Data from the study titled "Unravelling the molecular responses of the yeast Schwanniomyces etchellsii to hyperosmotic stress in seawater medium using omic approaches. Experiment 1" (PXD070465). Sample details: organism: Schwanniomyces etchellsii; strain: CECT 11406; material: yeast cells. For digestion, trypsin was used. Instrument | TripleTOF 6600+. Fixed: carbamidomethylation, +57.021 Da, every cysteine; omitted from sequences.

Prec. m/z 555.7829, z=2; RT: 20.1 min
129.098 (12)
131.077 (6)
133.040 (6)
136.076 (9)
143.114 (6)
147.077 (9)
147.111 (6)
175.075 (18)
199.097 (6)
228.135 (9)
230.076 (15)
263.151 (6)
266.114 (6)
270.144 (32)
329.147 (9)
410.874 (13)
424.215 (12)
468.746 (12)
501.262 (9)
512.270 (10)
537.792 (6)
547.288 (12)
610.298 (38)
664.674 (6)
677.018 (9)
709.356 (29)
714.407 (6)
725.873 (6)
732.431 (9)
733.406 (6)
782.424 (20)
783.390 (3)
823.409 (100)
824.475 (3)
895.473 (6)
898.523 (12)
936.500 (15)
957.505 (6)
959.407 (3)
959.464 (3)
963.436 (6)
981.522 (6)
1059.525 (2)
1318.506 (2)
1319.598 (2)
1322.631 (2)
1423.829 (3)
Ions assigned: [(147.111, "y1 +K"), (424.215, "y3 +NY"), (610.298, "y4 +W"), (709.356, "y5 +V"), (823.409, "y6 +N"), (936.500, "y7 +I"), (468.746, "y7^2+"), (512.270, "y8^2+ +S"), (501.262, "b5"), (270.144, "b3-H2O"), (783.390, "b7-H2O"), (147.077, "a2"), (136.076, "Y immonium")]
Plausible peptides:
* SSINVWNYK (prob. 0.99)
Mods: none; Calculated mass: 1109.5506 Da; Precursor error: +0.6 ppm; Intensity explained: 54%; Measured neutral mass: 1109.551 Da